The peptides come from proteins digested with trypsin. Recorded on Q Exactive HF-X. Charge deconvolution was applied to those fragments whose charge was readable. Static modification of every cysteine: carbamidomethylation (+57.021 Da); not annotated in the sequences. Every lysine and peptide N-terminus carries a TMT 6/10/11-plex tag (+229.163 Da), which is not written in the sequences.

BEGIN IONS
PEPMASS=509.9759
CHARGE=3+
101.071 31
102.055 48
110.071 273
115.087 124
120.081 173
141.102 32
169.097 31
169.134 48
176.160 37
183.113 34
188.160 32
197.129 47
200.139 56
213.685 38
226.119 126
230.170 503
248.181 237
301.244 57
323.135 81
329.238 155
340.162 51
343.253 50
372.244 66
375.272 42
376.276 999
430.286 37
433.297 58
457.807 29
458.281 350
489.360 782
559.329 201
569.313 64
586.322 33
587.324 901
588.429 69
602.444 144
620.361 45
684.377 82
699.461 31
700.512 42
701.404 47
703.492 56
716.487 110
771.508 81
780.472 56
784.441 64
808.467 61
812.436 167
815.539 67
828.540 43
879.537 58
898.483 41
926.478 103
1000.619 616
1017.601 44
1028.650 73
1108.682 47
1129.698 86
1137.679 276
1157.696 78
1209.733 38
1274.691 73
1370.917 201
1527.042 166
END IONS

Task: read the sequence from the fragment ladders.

The precursor appears at m/z 509.9759 with charge 3+; its neutral mass is 1526.906 Da.

Starting from water plus a proton (19.018), the y series reads from the C-terminus:
y1 376.276: +357.258 = K(+229.16)
y2 489.360: +113.084 = L/I
y3 602.444: +113.084 = L/I
y4 716.487: +114.043 = N
The last y ion falls 811.43 short of MH+, which corresponds to an open gap

b series from the N-terminal end, starting value H+ (1.007):
b1 329.238: +328.231 = V with the terminal +229.16
b2 458.281: +129.043 = E
b3 587.324: +129.043 = E
b4 684.377: +97.053 = P
b5 812.436: +128.059 = Q
b6 926.478: +114.042 = N
From the final b ion to the whole peptide (MH+ minus water): 583.42 = an open gap

Sequence matched: VEEPQNLIK (theoretical mass 1526.907 Da). Note that the steps do not separate L from I.

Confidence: high
Assigned peaks: 376.276 [y1] | 587.324 [b3] | 489.360 [y2] | 230.170 [whole tag] | 458.281 [b2] | 559.329 [a3] | 812.436 [b5] | 329.238 [b1] | 602.444 [y3] | 226.119 [PQ internal] | 716.487 [y4] | 926.478 [b6] | 684.377 [b4] | 569.313 [b3-H2O] | 784.441 [a5] | 301.244 [a1] | 340.162 [PQN internal] | 102.055 [imm. E] | 898.483 [a6] | 430.286 [a2] | 101.071 [imm. Q] | 699.461 [y4-NH3]